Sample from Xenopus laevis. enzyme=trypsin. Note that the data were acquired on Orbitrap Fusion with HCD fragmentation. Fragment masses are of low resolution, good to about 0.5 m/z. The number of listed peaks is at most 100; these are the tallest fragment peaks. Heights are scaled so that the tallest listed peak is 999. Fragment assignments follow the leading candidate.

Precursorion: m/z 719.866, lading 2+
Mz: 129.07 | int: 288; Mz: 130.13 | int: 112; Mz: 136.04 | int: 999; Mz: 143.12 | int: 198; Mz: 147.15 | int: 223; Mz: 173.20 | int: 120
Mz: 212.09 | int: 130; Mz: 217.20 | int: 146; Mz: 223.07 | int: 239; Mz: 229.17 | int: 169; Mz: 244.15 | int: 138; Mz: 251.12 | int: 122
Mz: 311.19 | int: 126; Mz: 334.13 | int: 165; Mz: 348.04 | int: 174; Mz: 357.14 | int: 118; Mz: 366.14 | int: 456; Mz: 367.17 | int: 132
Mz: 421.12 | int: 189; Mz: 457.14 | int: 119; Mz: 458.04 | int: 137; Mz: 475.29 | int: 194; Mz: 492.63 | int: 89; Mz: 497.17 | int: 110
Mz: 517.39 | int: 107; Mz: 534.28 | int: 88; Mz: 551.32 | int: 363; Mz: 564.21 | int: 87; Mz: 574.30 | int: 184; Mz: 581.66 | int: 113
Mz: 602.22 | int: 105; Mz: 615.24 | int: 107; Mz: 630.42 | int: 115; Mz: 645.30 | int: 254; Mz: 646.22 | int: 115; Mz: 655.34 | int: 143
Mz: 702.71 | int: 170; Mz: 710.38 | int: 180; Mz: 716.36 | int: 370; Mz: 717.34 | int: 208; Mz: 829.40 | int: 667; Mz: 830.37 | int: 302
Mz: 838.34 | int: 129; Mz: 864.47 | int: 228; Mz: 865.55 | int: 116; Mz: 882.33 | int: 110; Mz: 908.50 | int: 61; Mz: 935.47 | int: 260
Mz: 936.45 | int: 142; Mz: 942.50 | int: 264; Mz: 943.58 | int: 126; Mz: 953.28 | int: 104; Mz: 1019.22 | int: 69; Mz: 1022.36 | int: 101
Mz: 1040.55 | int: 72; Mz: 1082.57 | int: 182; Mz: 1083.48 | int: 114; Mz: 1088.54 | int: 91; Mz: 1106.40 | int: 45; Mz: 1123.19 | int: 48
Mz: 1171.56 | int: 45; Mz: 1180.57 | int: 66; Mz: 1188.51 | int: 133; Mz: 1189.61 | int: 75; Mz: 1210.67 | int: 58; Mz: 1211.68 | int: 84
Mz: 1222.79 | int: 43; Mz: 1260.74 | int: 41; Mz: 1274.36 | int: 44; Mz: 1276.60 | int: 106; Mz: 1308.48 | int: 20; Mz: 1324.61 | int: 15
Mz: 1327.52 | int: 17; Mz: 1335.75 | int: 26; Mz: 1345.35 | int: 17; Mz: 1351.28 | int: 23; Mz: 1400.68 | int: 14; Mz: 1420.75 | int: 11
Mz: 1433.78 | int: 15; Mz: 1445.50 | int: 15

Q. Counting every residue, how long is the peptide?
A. Number of residues: 13.

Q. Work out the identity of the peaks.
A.
ion	m/z
y1 +K	147.15
y4 +QAE	475.29
y5 +V	574.30
y6 +A	645.30
y7 +A	716.36
y8 +L	829.40
y9 +I	942.50
y11 +DM	1188.51
b2 +YS	251.12
b3 +D	366.14
b4 +M	497.17
y1-H2O	129.07
y4-H2O	457.14
y11-NH3	1171.56
b3-H2O	348.04
a2	223.07
b3 M+1	367.17
y6 M+1	646.22
y7 M+1	717.34
y8 M+1	830.37
y9 M+1	943.58
y11 M+1	1189.61

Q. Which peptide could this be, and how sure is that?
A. YSDMILAAVQAEK (confidence 99%)

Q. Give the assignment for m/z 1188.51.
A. m/z 1188.51 = y11; the last 11 residues (DMILAAVQAEK), charge 1+.

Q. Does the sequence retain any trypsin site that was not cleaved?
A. Count: 0.